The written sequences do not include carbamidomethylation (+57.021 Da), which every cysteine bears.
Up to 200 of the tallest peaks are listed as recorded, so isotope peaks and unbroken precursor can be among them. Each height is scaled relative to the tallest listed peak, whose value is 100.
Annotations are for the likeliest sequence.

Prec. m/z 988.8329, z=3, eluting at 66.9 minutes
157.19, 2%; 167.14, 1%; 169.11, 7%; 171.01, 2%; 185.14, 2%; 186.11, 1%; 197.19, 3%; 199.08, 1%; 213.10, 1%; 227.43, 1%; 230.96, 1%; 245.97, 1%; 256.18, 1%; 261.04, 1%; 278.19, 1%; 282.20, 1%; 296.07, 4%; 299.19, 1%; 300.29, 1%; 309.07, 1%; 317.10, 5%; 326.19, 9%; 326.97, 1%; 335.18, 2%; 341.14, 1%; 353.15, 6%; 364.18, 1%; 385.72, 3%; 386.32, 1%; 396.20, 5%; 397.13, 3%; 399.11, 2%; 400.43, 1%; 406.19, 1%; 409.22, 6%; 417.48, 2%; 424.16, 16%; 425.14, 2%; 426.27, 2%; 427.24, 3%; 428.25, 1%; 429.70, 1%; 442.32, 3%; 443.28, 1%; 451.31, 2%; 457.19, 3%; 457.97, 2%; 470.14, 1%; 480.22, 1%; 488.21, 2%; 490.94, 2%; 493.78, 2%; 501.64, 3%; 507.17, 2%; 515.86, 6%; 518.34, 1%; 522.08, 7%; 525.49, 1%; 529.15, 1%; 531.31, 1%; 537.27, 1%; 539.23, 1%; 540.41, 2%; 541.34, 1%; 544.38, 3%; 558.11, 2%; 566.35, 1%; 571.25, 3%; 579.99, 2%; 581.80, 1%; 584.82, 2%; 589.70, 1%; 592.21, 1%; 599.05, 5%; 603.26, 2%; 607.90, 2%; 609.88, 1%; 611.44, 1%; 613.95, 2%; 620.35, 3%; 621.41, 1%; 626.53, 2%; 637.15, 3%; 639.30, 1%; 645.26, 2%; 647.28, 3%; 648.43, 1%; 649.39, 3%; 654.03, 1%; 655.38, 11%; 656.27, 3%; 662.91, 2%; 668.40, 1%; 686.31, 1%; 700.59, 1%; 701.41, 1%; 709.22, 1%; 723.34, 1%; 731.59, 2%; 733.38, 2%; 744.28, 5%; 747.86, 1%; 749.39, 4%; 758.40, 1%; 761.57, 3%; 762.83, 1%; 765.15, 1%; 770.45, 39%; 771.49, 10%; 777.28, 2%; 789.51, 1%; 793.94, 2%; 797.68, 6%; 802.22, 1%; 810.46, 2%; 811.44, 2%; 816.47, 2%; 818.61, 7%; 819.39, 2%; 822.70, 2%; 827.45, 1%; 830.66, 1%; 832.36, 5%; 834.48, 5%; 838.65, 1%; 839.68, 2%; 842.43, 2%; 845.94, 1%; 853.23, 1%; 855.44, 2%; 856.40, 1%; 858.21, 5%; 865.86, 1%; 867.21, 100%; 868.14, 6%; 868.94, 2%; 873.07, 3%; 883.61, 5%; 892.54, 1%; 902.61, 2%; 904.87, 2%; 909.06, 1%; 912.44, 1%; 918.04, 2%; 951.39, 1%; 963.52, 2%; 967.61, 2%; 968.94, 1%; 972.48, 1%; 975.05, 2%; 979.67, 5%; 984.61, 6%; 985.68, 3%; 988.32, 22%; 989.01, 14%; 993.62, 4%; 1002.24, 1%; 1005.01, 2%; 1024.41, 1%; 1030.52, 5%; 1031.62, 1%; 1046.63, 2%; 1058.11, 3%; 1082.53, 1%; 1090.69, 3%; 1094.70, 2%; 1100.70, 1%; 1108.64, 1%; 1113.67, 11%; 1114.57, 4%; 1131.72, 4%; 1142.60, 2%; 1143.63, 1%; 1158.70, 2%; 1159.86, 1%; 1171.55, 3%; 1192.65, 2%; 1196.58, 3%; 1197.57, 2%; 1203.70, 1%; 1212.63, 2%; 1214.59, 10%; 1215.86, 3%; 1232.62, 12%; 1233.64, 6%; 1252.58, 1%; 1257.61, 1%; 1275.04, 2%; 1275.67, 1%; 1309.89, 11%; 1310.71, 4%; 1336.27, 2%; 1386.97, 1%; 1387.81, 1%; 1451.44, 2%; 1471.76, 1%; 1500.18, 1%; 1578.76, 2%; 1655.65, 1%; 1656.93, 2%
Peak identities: 544.38 -> y5+, 770.45 -> y7+ +PE, 385.72 -> y7++, 883.61 -> y8+ +L, 442.32 -> y8++, 984.61 -> y9+ +T, 1113.67 -> y10+ +E, 1309.89 -> y12+ +PV, 867.21 -> y17++, 1158.70 -> y23++, 649.39 -> b6+, 777.28 -> b7+ +Q, 834.48 -> b8+ +G, 1030.52 -> b10+ +PV, 515.86 -> b10++, 1131.72 -> b11+ +T, 1232.62 -> b12+ +T, 816.47 -> b8-H2O+, 1214.59 -> b12-H2O+, 749.39 -> a7+, 655.38 -> y6-H2O+ or y12++, 771.49 -> y7+ M+1, 985.68 -> y9+ M+1, 1031.62 -> b10+ M+1, 1233.64 -> b12+ M+1, 1310.71 -> y12+ M+1
Leading candidate: [Formyl]-SQGPNHQGPVTTPPTGAPVETLPENIAAR
Estimated probability: 0.80
Neutral mass: 2963.477 Da

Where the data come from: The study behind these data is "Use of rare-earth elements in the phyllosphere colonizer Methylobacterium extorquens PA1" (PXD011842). Sample: Methylorubrum extorquens PA1. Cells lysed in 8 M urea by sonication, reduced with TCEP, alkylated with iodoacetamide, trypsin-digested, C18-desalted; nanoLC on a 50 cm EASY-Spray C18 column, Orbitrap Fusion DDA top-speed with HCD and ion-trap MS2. The sample: strain: PA1; material: bacterial cells. Digestion: trypsin. MS instrument: Orbitrap Fusion | fragmentation: HCD. Low-resolution MS/MS; allow 0.5 m/z on fragment masses.